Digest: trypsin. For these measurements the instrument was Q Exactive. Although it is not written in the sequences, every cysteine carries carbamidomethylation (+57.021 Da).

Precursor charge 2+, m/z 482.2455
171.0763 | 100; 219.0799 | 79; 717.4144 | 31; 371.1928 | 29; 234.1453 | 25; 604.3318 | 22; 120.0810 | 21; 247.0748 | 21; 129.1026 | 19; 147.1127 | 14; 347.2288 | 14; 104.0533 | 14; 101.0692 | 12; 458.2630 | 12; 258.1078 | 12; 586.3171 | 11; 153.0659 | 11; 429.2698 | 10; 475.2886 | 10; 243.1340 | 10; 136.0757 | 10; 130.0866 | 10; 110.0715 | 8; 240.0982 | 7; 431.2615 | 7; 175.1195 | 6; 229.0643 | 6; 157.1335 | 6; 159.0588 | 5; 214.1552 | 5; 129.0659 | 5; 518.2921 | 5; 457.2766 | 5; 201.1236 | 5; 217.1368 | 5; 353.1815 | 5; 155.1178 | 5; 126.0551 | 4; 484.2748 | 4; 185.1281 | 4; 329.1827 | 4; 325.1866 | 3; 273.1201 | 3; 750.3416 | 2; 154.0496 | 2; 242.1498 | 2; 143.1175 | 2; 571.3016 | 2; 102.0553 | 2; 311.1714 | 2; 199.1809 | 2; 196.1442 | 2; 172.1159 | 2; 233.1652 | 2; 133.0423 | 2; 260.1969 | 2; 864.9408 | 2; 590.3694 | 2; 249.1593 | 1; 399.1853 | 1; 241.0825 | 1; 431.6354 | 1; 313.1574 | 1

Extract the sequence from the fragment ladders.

A neutral mass of 962.476 Da follows from the precursor at m/z 482.2455 with charge 2+.

y series, read from the C-terminus, starting from water plus a proton (19.018):
y1 147.1127: +128.0949 = K
y2 234.1453: +87.0326 = S
y3 347.2288: +113.0835 = L/I
y4 475.2886: +128.0598 = Q
y5 604.3318: +129.0432 = E
y6 717.4144: +113.0826 = L/I
Delta (MH+ - last y): 246.07 = a gap (could be D + M, in either order)

The steps fix <246.07>LEQLSK, where a mass stands for residues that they leave open. L is written for L/I.

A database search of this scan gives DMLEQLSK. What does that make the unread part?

- DM: calculated 246.067, observed 246.07
Total: 962.474 Da calculated, 962.476 Da from the precursor.

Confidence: 99%
Interpreted peaks:
* 219.0799 = a(2)+
* 717.4144 = y(6)+
* 371.1928 = int(LEQ)
* 234.1453 = y(2)+
* 604.3318 = y(5)+
* 247.0748 = b(2)+
* 129.1026 = y(1)-H2O+
* 147.1127 = y(1)+
* 347.2288 = y(3)+
* 104.0533 = imm. M
* 458.2630 = y(4)-NH3+
* 258.1078 = int(EQ)
* 586.3171 = y(5)-H2O+
* 475.2886 = y(4)+
* 243.1340 = int(LE)
* 130.0866 = y(1)-NH3+
* 240.0982 = int(EQ-H2O)
* 229.0643 = b(2)-H2O+
* 214.1552 = int(QL-CO)
* 457.2766 = y(4)-H2O+
* 201.1236 = int(LS)
* 353.1815 = int(LEQ-H2O)
* 484.2748 = int(LEQL)
* 329.1827 = int(QLS)
* 242.1498 = int(QL)
* 102.0553 = imm. E
* 311.1714 = int(QLS-H2O)